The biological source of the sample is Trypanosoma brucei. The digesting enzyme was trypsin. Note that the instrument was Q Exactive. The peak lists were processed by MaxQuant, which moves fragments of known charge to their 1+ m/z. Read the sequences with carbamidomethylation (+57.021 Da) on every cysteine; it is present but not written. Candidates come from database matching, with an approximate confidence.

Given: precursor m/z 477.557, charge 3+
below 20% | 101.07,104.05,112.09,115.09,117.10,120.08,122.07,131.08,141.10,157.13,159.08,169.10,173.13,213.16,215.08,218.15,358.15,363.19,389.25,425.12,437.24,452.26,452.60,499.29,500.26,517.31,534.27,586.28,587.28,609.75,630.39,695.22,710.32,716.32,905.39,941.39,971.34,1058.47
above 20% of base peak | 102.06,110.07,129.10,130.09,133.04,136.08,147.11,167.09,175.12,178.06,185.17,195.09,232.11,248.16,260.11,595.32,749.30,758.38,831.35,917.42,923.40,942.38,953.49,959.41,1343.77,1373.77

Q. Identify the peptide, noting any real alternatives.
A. {"LVCVQDESHDTK": "very strong, 99%"}

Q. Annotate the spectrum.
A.
  185.17 a2
  129.10 y1-H2O
  110.07 imm(H)
  942.38 y8-NH3
  147.11 y1
  248.16 y2
  831.35 y7
  959.41 y8
  130.09 y1-NH3
  133.04 imm(C(cam))
  102.06 imm(E)
  213.16 b2
  716.32 y6
  587.28 y5
  609.75 y10^2
  101.07 imm(Q)
  941.39 y8-H2O
  363.19 y3
  1058.47 y9

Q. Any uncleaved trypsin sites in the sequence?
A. There are none.

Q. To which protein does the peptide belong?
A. cytochrome-b5 reductase (Tb07.13M20.760, Q57Y80), residues 44 to 55.